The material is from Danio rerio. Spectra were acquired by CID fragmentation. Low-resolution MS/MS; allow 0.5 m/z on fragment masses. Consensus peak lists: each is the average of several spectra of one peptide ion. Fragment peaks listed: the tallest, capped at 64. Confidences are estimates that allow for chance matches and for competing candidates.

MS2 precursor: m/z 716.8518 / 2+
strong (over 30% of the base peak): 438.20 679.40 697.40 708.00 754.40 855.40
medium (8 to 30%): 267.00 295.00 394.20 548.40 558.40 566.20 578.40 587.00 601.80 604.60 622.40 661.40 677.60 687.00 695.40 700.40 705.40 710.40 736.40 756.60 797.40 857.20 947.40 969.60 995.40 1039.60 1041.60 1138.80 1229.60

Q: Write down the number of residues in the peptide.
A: The peptide has 13 residues.

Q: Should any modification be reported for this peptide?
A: No, there is none to report.

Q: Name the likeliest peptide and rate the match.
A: MYVALTGMQYAGK (confidence 0.99)

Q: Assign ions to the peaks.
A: b2 295.00, b3 394.20, y4 438.20, y5-H2O 548.40, y5 566.20, b5 578.40, b6-H2O 661.40, b6 679.40, y6 697.40, precursor-H2O++ 708.00, b7 736.40, y7 754.40, y8 855.40, b9 995.40, y10 1039.60, b11 1229.60

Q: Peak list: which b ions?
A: b2, b3, b5, b6, b7, b9 and b11.

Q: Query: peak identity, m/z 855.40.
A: m/z 855.40, ion y8, the last 8 residues (TGMQYAGK), charge 1+.

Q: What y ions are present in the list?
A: y4, y5, y6, y7, y8 and y10.